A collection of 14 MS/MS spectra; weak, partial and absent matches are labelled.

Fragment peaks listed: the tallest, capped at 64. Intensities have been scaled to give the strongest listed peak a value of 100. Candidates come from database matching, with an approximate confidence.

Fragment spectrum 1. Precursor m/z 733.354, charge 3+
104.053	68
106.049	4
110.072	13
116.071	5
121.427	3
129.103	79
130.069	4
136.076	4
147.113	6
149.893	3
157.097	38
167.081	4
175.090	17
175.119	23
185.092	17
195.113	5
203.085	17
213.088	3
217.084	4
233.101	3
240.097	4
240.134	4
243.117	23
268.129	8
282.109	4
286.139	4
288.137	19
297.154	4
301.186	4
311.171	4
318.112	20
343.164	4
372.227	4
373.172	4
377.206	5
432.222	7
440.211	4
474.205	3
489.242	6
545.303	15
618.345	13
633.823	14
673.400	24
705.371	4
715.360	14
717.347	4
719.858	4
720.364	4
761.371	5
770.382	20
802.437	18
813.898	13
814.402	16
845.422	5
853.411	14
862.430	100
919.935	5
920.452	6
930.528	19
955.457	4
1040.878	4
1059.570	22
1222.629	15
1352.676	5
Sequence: GVMADPSTSEYEKEKLQER via the M+1 peak
Certainty: 0.99
Share of listed intensity explained: 77%
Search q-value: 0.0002
From protein: Heat shock protein 60 (hsp60, Q1K566)
Residues: 374-392
Order taken from the database: G1-V2, S9-E10, Q17-E18
Assignments:
m/z 104.05: imm. M
m/z 129.10: a2
m/z 136.08: imm. Y
m/z 157.10: b2
m/z 167.08: int(PS-18)
m/z 175.09: int(MA-28)
m/z 175.12: y1
m/z 185.09: int(PS)
m/z 203.09: int(MA)
m/z 213.09: int(DP)
m/z 268.13: int(PST-18)
m/z 286.14: int(PST)
m/z 288.14: b3
m/z 318.11: int(MAD)
m/z 373.17: int(PSTS)
m/z 432.22: y3
m/z 474.21: b5
m/z 545.30: y4
m/z 673.40: y5
m/z 719.86: y11^2+
m/z 720.36: y11^2+ isotope
m/z 761.37: y12-18^2+
m/z 770.38: y12^2+
m/z 802.44: y6
m/z 813.90: y13^2+
m/z 814.40: y13^2+ isotope
m/z 853.41: y14-18^2+
m/z 862.43: y14^2+
m/z 919.94: y15^2+
m/z 930.53: y7
m/z 955.46: y16^2+
m/z 1059.57: y8
m/z 1222.63: y9

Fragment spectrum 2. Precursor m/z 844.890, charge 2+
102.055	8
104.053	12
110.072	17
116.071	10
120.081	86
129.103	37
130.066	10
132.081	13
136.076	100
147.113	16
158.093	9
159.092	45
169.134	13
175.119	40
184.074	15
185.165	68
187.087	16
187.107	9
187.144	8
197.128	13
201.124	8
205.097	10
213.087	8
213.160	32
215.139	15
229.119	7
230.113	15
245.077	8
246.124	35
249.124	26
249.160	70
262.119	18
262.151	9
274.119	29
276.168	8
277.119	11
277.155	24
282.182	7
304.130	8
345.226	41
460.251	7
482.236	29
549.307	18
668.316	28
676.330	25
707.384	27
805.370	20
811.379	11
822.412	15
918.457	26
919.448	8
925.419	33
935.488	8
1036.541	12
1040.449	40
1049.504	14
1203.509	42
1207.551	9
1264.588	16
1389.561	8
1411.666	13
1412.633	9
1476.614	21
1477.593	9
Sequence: LVSWYDNE[Methyl]WGYSR
Certainty: 0.90
Share of listed intensity explained: 38%
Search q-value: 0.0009
From protein: Glyceraldehyde-3-phosphate dehydrogenase (gpd-1, P54118)
Residues: 309-321
Order taken from the database: L1-V2, S3-W4, G10-Y11
Assignments:
m/z 136.08: imm. Y
m/z 158.09: y1-17
m/z 159.09: imm. W
m/z 175.12: y1
m/z 185.17: a2
m/z 213.16: b2
m/z 262.15: y2
m/z 282.18: b3-18
m/z 482.24: y4
m/z 668.32: y5
m/z 811.38: y6
m/z 925.42: y7
m/z 1040.45: y8
m/z 1203.51: y9
m/z 1207.55: b9
m/z 1476.61: y11

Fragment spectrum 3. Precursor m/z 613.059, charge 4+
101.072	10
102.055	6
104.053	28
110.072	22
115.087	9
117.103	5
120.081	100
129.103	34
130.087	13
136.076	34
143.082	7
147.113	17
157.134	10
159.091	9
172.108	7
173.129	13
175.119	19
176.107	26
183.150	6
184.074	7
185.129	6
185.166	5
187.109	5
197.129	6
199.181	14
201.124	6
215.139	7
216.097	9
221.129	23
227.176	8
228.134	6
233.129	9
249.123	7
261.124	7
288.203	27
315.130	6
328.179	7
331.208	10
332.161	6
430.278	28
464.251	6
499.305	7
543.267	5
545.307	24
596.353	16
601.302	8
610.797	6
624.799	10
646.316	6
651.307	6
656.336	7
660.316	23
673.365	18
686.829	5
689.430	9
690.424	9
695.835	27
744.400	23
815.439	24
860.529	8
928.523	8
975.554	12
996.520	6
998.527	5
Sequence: VKADRDESSPYAAMLAAQDVAAR[Methyl]
Certainty: 0.55
Other contenders: VKADRDESSPYAAMLAAQD[Methyl]VAAR, probability 0.15; another sequence or form, probability 0.30
Same sequence; the site is what is uncertain.
Assignments for the first candidate:
m/z 101.07: imm. Q
m/z 102.06: imm. E
m/z 104.05: imm. M
m/z 136.08: imm. Y
m/z 172.11: y1-17
m/z 315.13: int(AQD)
m/z 328.18: y6-18^2+
m/z 331.21: y3
m/z 332.16: int(PYA)
m/z 430.28: y4
m/z 543.27: b10^2+
m/z 545.31: y5
m/z 624.80: b11^2+
m/z 651.31: b12-18^2+
m/z 656.34: y6-17
m/z 660.32: b12^2+
m/z 673.37: y6
m/z 686.83: b13-18^2+
m/z 695.84: b13^2+
m/z 744.40: y7
m/z 815.44: y8
m/z 928.52: y9

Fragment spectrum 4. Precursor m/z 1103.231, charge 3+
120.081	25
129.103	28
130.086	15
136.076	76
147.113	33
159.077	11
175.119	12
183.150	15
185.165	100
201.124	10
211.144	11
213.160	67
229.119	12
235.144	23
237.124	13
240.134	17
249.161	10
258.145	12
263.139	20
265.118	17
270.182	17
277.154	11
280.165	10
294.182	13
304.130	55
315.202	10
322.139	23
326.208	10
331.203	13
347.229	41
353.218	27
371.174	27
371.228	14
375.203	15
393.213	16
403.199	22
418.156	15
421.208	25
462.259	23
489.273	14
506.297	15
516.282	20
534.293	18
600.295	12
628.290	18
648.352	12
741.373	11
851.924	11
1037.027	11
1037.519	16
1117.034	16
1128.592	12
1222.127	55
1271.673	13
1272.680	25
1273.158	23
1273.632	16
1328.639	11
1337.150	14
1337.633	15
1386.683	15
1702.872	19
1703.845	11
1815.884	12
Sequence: LVGTYVETPLC[Carbamidomethyl]WAISTGADRPEIQSVDSLK via the M+2 peak
Certainty: 0.90
Share of listed intensity explained: 78%
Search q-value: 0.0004
From protein: Ca3427-like PBP 2 domain-containing protein (NCU07738, Q7S0V4)
Residues: 86-115
Order taken from the database: L1-V2, E7-T8, P9-L10, W12-I14, S15-D19, R20-Q24, S25-V26, S28-L29
Assignments:
m/z 129.10: y1-18
m/z 130.09: y1-17
m/z 136.08: imm. Y
m/z 147.11: y1
m/z 159.08: int(GT)
m/z 183.15: int(PL-28)
m/z 185.17: a2
m/z 201.12: int(IS)
m/z 211.14: int(PL)
m/z 213.16: b2
m/z 229.12: int(VE)
m/z 235.14: int(YV-28)
m/z 237.12: int(TY-28)
m/z 240.13: int(VGT-18)
m/z 258.15: int(VGT)
m/z 263.14: int(YV)
m/z 265.12: int(TY)
m/z 270.18: b3
m/z 304.13: int(GTY-18)
m/z 322.14: int(GTY)
m/z 347.23: y3
m/z 353.22: b4-18
m/z 371.17: int(PLC[Carbamidomethyl])
m/z 371.23: b4
m/z 418.16: int(C[Carbamidomethyl]WA)
m/z 421.21: int(VGTY)
m/z 462.26: y4
m/z 506.30: a5
m/z 516.28: b5-18
m/z 534.29: b5
m/z 628.29: int(PLC[Carbamidomethyl]WA)
m/z 648.35: y6
m/z 741.37: int(PLC[Carbamidomethyl]WAI)
m/z 851.92: y16^2+
m/z 1037.03: y19^2+
m/z 1117.03: y20^2+
m/z 1222.13: y22^2+
m/z 1271.67: y11
m/z 1272.68: y11 isotope
m/z 1328.64: y24-17^2+
m/z 1337.15: y24^2+
m/z 1386.68: y25^2+
m/z 1702.87: y16

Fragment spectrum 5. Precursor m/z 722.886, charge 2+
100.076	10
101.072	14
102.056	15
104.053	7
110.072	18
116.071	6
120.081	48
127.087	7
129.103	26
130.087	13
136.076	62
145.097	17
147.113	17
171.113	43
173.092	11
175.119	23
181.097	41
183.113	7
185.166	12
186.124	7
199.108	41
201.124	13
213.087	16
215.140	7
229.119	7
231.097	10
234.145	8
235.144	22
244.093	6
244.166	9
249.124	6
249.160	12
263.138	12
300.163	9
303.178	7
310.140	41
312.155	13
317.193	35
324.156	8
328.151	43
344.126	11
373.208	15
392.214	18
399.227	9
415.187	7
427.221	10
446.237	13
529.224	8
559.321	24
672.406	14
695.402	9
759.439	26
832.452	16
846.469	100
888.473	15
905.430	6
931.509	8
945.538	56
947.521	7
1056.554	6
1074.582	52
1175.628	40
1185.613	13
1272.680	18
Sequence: ATPTEVSSILE[Methyl]QR
Certainty: 0.90
Share of listed intensity explained: 43%
From protein: ATP synthase subunit alpha, mitochondrial (atp-1, P37211)
Residues: 44-56
Order taken from the database: A1-T2
Assignments:
m/z 101.07: imm. Q
m/z 102.06: imm. E
m/z 145.10: a2
m/z 173.09: b2
m/z 175.12: y1
m/z 303.18: y2
m/z 310.14: int(PTE-18)
m/z 328.15: int(PTE)
m/z 427.22: int(PTEV)
m/z 446.24: y3
m/z 559.32: y4
m/z 672.41: y5
m/z 759.44: y6
m/z 846.47: y7
m/z 945.54: y8
m/z 1074.58: y9
m/z 1175.63: y10
m/z 1272.68: y11

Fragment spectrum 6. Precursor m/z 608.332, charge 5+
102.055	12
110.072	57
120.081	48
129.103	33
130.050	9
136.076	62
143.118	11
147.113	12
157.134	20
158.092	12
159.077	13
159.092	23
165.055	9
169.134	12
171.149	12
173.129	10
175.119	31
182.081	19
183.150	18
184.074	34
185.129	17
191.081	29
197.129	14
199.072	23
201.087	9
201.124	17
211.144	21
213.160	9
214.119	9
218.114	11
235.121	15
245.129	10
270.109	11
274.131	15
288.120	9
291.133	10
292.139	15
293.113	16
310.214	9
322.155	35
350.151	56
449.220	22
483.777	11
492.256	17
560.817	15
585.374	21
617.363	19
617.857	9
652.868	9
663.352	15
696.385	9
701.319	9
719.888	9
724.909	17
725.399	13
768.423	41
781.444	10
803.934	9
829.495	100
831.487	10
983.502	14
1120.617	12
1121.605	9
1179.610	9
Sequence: YWVVNLADTHYIIGSAIGPHPFPTIVR via the M+1 peak
Certainty: 0.85
Other contenders: YWVVN[Deamidated]LADTHYIIGSAIGPHPFPTIVR, probability 0.05
Deamidation and a 13C precursor both add about 1 Da.
Share of listed intensity explained: 57%
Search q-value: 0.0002
From protein: Tryptophan synthase (trp-3, P13228)
Residues: 481-507
Order taken from the database: Y1-W2, V4-I12, G18-P19, P21-F22, P23-V26
Assignments for the first candidate:
m/z 110.07: imm. H
m/z 120.08: imm. F
m/z 136.08: imm. Y
m/z 157.13: int(LA-28)
m/z 158.09: y1-17
m/z 159.08: int(SA)
m/z 159.09: imm. W
m/z 175.12: y1
m/z 185.13: int(LA)
m/z 213.16: int(IV)
m/z 214.12: int(VN)
m/z 235.12: int(PH)
m/z 245.13: int(PF)
m/z 270.11: int(ADT-18)
m/z 288.12: int(ADT)
m/z 292.14: int(GPH)
m/z 322.16: a2
m/z 350.15: b2
m/z 449.22: b3
m/z 483.78: y8^2+
m/z 560.82: y10^2+
m/z 585.37: y5
m/z 617.36: y11^2+
m/z 652.87: y12^2+
m/z 696.39: y13^2+
m/z 724.91: y14^2+
m/z 781.44: y15^2+
m/z 829.50: y7
m/z 1120.62: y10

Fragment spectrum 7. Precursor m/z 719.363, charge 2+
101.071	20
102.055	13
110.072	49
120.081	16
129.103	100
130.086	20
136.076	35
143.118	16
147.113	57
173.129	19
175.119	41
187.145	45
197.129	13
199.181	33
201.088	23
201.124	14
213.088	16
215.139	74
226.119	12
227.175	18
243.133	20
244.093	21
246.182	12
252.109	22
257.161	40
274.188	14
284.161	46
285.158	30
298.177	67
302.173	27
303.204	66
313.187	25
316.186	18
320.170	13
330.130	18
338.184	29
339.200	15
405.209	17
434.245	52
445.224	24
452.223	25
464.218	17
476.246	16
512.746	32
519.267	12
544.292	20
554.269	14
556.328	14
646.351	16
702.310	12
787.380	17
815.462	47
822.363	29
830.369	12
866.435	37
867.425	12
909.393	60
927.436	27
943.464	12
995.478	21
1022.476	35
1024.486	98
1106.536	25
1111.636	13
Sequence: TSLLLSGGSTSEER via the M+1 peak
Certainty: 0.85
Other contenders: another sequence or form, probability 0.15
Share of listed intensity explained: 14%
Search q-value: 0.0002
From protein: LAlv9 family protein (NCU07023, V5IMN4)
Residues: 663-676
Order taken from the database: T1-L3, G7-E13
Assignments:
m/z 102.06: imm. E
m/z 175.12: y1
m/z 284.16: b3-18
m/z 302.17: b3
m/z 822.36: y8
m/z 909.39: y9
m/z 1022.48: y10

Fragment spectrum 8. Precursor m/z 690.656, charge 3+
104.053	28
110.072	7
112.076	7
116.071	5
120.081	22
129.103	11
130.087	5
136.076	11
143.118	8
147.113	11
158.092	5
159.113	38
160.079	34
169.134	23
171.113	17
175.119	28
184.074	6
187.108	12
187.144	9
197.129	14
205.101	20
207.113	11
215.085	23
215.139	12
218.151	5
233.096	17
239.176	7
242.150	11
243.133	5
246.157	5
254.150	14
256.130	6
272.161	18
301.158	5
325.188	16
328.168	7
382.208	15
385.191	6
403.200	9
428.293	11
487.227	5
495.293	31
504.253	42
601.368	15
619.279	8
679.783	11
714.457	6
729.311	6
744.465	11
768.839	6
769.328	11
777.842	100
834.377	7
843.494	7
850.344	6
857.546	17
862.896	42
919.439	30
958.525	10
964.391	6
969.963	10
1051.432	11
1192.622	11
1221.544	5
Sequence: unassigned

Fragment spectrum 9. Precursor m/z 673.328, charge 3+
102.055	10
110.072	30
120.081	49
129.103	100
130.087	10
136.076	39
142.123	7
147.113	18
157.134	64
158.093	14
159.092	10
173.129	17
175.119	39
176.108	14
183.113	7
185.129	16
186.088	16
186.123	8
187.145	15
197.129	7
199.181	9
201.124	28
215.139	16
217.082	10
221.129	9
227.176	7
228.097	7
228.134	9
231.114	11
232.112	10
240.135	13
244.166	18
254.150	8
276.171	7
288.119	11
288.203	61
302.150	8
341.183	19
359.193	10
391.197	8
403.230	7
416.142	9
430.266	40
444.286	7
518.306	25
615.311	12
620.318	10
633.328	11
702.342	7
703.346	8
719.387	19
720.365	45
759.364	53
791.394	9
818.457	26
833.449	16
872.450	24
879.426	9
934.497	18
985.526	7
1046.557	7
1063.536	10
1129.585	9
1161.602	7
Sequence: FKDISEAYETLSDSQKR via the M+1 peak
Certainty: 0.99
Share of listed intensity explained: 24%
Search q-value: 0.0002
From protein: DNAJ domain-containing protein (NCU00170, Q7RXN8)
Residues: 691-707
Order taken from the database: F1-K2, I4-A7, L11-S12, S14-K16
Assignments:
m/z 102.06: imm. E
m/z 120.08: imm. F
m/z 136.08: imm. Y
m/z 158.09: y1-17
m/z 175.12: y1
m/z 276.17: b2
m/z 288.12: int(SEA)
m/z 391.20: b3
m/z 518.31: y4
m/z 633.33: y5
m/z 702.34: b6-18
m/z 703.35: b6-18 isotope
m/z 791.39: b7
m/z 833.45: y7
m/z 934.50: y8
m/z 1063.54: y9

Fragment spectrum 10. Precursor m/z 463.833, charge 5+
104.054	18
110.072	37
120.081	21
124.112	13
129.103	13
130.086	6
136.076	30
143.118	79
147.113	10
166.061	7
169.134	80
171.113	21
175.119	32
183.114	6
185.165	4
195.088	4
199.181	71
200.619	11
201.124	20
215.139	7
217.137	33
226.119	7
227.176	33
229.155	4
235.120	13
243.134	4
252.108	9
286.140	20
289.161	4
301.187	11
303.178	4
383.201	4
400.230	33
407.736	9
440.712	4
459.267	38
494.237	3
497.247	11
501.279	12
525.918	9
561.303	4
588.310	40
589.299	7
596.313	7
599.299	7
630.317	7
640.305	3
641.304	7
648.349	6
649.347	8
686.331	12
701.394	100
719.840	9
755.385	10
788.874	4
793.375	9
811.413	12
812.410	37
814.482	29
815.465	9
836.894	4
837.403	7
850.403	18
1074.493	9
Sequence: LMGLDLPHGGHLSHGYQ[Deamidated]TPQR
Certainty: 0.98
Share of listed intensity explained: 28%
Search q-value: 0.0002
From protein: Serine hydroxymethyltransferase, cytosolic (for, P34898)
Residues: 130-150
Order taken from the database: L1-L6, G9-L12
Assignments:
m/z 104.05: imm. M
m/z 110.07: imm. H
m/z 136.08: imm. Y
m/z 175.12: y1
m/z 200.62: y3^2+
m/z 217.14: a2
m/z 252.11: int(HGG)
m/z 286.14: int(GLD)
m/z 303.18: y2
m/z 383.20: y3-17
m/z 400.23: y3
m/z 494.24: y8^2+
m/z 501.28: y4
m/z 525.92: y14^3+
m/z 630.32: y5
m/z 719.84: y13^2+
m/z 793.38: y6
m/z 836.89: y15^2+
m/z 837.40: y15^2+ isotope
m/z 850.40: y7
m/z 1074.49: y9

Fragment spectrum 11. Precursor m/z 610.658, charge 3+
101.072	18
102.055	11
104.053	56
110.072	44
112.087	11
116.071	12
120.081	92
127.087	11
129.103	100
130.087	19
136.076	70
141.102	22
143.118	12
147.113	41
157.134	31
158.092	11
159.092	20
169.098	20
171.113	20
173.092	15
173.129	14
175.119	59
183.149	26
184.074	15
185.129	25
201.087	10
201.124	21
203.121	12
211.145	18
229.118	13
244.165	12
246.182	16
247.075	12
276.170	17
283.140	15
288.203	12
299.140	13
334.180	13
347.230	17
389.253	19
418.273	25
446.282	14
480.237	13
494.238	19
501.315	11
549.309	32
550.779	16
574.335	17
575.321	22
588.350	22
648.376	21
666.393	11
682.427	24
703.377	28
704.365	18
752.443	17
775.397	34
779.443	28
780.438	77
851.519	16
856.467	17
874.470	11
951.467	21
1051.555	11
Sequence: LN[Deamidated]RLPAGGVGDMVMATVK
Certainty: 0.95
Share of listed intensity explained: 33%
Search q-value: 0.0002
From protein: 60S ribosomal protein L23 (NCU02905, Q7SHJ9)
Residues: 48-65
Order taken from the database: L1-N2, R3-A6, G10-D11, M14-A15
Assignments:
m/z 104.05: imm. M
m/z 112.09: imm. R-17
m/z 129.10: y1-18
m/z 130.09: y1-17
m/z 147.11: y1
m/z 201.12: a2
m/z 229.12: b2
m/z 246.18: y2
m/z 283.14: int(PAGG)
m/z 347.23: y3
m/z 549.31: y5
m/z 648.38: y6
m/z 666.39: b6
m/z 752.44: a8
m/z 780.44: b8
m/z 951.47: y9
m/z 1051.56: b11

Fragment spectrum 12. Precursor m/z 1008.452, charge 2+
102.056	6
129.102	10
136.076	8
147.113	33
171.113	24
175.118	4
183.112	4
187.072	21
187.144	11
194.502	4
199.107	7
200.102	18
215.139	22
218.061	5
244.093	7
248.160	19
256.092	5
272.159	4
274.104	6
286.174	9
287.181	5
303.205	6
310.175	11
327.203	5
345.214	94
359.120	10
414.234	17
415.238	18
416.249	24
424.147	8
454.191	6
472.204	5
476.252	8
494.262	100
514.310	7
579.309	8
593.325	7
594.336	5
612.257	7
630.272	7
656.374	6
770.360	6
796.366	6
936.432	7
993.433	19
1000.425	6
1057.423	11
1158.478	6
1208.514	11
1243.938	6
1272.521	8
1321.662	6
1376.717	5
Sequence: IGEGDTGLNTGGM[Oxidation]GC[Carbamidomethyl]YAPTK via the M+1 peak
Certainty: 0.99
Share of listed intensity explained: 46%
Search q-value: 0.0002
From protein: Phosphoribosylformylglycinamidine cyclo-ligase (NCU00177, Q7RXB0)
Residues: 222-241
Order taken from the database: I1-G2, E3-D5, T6-G7, T10-G11, G12-M13, G14-C15
Assignments:
m/z 102.06: imm. E
m/z 129.10: y1-18
m/z 136.08: imm. Y
m/z 147.11: y1
m/z 171.11: b2
m/z 244.09: int(GEG)
m/z 248.16: y2
m/z 256.09: int(GDT-18)
m/z 272.16: a3
m/z 274.10: int(GDT)
m/z 327.20: y3-18
m/z 345.21: y3
m/z 359.12: int(GEGD)
m/z 416.25: y4
m/z 454.19: b5-18
m/z 472.20: b5
m/z 579.31: y5
m/z 612.26: b7-18
m/z 630.27: b7
m/z 796.37: y7
m/z 1000.43: y9
m/z 1158.48: y11
m/z 1272.52: y12

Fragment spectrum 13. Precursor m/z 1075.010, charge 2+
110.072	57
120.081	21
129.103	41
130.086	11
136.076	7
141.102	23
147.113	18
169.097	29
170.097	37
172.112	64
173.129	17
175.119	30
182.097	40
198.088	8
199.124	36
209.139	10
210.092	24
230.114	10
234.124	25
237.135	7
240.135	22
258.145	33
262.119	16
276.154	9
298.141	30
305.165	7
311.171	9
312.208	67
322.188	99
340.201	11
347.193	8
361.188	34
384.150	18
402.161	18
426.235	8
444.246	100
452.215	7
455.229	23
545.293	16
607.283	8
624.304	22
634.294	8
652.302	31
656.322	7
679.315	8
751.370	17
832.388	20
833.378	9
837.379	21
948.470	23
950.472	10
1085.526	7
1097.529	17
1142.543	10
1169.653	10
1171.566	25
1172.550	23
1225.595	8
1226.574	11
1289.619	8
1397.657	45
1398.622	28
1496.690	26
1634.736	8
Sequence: GENTLHVGDQFLSAGANDFR via the M+1 peak
Certainty: 0.99
Share of listed intensity explained: 31%
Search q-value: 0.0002
From protein: IMP-specific 5'-nucleotidase 1 (isn-1, Q7SDZ1)
Residues: 380-399
Order taken from the database: G1-T4, L5-H6, G8-D9, S13-A14, G15-D18
Assignments:
m/z 110.07: imm. H
m/z 120.08: imm. F
m/z 175.12: y1
m/z 305.17: y2-17
m/z 322.19: y2
m/z 384.15: b4-18
m/z 402.16: b4
m/z 634.29: b6-18
m/z 652.30: b6
m/z 656.32: b12^2+
m/z 679.32: y6
m/z 751.37: b7
m/z 837.38: y8
m/z 950.47: y9
m/z 1097.53: y10
m/z 1225.60: y11
m/z 1397.66: y13
m/z 1496.69: y14

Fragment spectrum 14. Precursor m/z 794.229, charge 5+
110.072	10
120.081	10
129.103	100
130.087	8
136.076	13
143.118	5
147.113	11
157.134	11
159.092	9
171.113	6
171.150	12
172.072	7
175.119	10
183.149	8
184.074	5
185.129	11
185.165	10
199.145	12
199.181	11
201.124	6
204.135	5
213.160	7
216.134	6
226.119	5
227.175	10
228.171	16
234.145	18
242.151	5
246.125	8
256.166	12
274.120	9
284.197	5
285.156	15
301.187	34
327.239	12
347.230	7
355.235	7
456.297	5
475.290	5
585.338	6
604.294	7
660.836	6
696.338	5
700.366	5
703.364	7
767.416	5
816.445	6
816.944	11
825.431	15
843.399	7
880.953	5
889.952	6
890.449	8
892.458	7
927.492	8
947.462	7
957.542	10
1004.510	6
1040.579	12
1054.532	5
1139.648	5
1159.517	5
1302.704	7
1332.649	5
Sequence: VKVVLAAC[Carbamidomethyl]SWQRPHLIVLDEPTNYLDRDSLGALSK via the M+3 peak
Certainty: 0.90
Share of listed intensity explained: 47%
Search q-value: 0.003
From protein: Elongation factor 3 (NCU07922, Q7S9Z6)
Residues: 915-949
Order taken from the database: V1-K2, V4-H14, L15-L18, P21-L30, G31-A32
Assignments:
m/z 110.07: imm. H
m/z 129.10: y1-18
m/z 130.09: y1-17
m/z 136.08: imm. Y
m/z 147.11: y1
m/z 159.09: imm. W
m/z 201.12: y4-17^2+
m/z 216.13: y2-18
m/z 228.17: b2
m/z 234.15: y2
m/z 242.15: int(LGA)
m/z 256.17: int(LAA)
m/z 284.20: int(VLA)
m/z 327.24: b3
m/z 347.23: y3
m/z 355.24: int(VLAA)
m/z 475.29: y5
m/z 816.94: b14^2+
m/z 825.43: y15^2+
m/z 880.95: y16-18^2+
m/z 889.95: y16^2+
m/z 890.45: y16^2+ isotope
m/z 947.46: y17^2+

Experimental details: Species sampled: Neurospora crassa. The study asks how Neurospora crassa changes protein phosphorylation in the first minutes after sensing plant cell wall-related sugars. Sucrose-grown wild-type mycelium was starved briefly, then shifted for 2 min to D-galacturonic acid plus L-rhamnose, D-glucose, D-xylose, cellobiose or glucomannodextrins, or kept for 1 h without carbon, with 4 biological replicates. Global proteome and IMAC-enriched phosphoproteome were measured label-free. Peptides were generated by digestion with trypsin. Instrument = Q Exactive.